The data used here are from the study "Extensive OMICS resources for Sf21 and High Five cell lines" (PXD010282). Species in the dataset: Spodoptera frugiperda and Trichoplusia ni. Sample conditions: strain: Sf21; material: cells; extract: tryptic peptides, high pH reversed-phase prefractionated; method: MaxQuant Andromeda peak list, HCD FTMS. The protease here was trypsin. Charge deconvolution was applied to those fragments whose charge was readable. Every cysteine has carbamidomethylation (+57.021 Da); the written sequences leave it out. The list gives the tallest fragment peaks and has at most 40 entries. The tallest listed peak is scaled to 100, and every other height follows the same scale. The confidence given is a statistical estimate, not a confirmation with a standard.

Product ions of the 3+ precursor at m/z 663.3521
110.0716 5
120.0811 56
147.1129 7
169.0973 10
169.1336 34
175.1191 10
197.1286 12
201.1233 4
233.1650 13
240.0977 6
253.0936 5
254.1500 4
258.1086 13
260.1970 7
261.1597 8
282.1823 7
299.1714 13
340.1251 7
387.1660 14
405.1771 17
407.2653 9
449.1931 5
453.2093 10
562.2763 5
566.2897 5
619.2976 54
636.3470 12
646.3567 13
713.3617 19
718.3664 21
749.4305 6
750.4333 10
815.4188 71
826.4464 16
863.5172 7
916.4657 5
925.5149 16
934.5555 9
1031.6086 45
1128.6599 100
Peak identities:
  110.0716 H immonium
  120.0811 F immonium
  169.1336 int(PV-CO)
  175.1191 y1
  197.1286 int(PV)
  201.1233 int(LS)
  233.1650 a2
  253.0936 int(HD)
  254.1500 int(PVG)
  261.1597 b2
  340.1251 int(SHD)
  449.1931 y3
  453.2093 int(LSHD)
  562.2763 y4
  619.2976 y5
  713.3617 b6
  718.3664 y6
  815.4188 y7
  826.4464 b7
  916.4657 y8
  925.5149 b8
Ranking:
  FLLSHDIVFTPVGLNCR (0.99)
Modifications: only the fixed ones; Chemical formula: C91H142N24O24S; Precursor mass error: -0.2 ppm; Bonds covered: 11 of 16; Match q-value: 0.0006; Observed mass: 1987.034 Da; Order not fixed by the main ion series: F1-L2, L3-D6, N15-C16